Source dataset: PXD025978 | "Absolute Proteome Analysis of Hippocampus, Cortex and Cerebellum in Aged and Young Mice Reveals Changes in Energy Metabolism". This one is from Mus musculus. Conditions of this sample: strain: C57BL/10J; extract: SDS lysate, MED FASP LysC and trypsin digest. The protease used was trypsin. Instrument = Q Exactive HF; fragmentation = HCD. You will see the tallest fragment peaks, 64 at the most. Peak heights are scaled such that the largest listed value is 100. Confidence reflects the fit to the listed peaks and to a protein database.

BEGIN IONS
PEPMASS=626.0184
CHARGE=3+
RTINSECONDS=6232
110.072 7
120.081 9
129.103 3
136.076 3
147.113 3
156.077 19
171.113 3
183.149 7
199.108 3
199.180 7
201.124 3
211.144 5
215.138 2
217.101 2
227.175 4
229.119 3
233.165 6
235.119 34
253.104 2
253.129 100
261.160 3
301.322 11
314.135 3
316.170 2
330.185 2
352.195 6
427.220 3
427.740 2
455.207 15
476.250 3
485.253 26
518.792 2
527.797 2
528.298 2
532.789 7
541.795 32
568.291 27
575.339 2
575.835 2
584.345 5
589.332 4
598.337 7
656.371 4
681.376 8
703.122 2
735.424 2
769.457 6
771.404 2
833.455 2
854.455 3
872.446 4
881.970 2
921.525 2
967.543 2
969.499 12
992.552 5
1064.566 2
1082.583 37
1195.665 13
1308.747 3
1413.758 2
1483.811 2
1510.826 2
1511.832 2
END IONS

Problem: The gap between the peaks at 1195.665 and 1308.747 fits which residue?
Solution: The gap equals 113.082 and corresponds to leucine or isoleucine (L/I), which has a residue mass of 113.084.

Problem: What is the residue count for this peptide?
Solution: 17 residues.

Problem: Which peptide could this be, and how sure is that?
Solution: LPTLRSTPTDLILCVPH
Conf.: 0.99
Alternative assignments: none found

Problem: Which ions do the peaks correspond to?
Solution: 253.129 y2+, 1082.583 b10+, 235.119 y2-H2O+, 541.795 b10++, 568.291 y5+, 156.077 y1+, 455.207 y4+, 1195.665 b11+, 681.376 y6+, 183.149 a2+, 598.337 b11++, 199.180 internal LI-CO, 110.072 immonium H, 532.789 b10-H2O++, 352.195 y3+, 769.457 b7+, 211.144 b2+, 227.175 internal LI, 656.371 internal PTLRST, 589.332 b11-H2O++, 201.124 internal DL-CO, 314.135 internal PTD, 1308.747 b12+, 199.108 internal PT, 229.119 internal DL, 171.113 internal PT-CO, 427.220 internal PTDL, 217.101 internal LC, 881.970 y16++, 330.185 internal ILC, 1064.566 b10-H2O+, 833.455 y15++, 215.138 internal TL, 316.170 internal LCV

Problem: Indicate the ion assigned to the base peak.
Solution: m/z 253.129: y2+, the last 2 residues (PH), charge 1+.

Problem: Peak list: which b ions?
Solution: b2, b7, b10, b11 and b12.